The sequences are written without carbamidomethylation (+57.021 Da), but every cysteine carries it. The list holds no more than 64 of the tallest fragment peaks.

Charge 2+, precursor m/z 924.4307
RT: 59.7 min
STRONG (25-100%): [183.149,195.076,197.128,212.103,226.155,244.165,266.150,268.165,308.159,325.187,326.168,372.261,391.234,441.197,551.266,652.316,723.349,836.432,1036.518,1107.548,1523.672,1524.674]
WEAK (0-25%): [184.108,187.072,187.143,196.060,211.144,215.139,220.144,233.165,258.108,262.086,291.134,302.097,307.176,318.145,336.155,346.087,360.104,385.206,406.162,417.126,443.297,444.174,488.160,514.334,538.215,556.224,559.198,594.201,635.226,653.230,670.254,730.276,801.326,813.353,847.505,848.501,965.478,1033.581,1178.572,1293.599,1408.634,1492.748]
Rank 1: NPIDDDAAAELATCFPK
Posterior probability: 99%
Molecular formula: C79H122N20O29S
Calculated monoisotopic mass: 1846.8407 Da
Share of listed intensity explained: 73%
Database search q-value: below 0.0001
Protein: Paraflagellar rod component (LMXM_36_4230, E9ATK7)
Protein positions: 688-704
Neutral mass: 1846.847 Da
Order taken from the database: N1-P2, P16-K17
Peak annotations:
183.149: int(PI-CO)
184.108: a2
187.072: int(DA)
195.076: b2-NH3
211.144: int(PI)
212.103: b2
226.155: y2-H2O
244.165: y2
258.108: int(DAA)
262.086: int(TC)
302.097: int(DDA)
307.176: b3-H2O
308.159: b3-NH3
325.187: b3
326.168: int(PID)
346.087: int(DDD)
385.206: int(AAEL)
391.234: y3
417.126: int(DDDA)
441.197: int(PIDD)
538.215: b5-NH3
551.266: y4
556.224: int(PIDDD)
652.316: y5
653.230: b6-NH3
723.349: y6
836.432: y7
965.478: y8
1036.518: y9
1107.548: y10
1178.572: y11
1293.599: y12
1408.634: y13
1523.672: y14
1524.674: y14+i

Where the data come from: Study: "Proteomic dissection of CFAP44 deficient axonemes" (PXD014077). The sample is from Leishmania mexicana MHOM/GT/2001/U1103. Recorded for this sample: strain: MHOM/GT/2001/U1103 Cas9 T7; material: flagellar skeletons (axonemes) of promastigotes; genotype: parental (Cas9 T7); extract: detergent- and salt-insoluble flagellar skeleton fraction. Protease: trypsin. Instrument and fragmentation method: Q Exactive, HCD.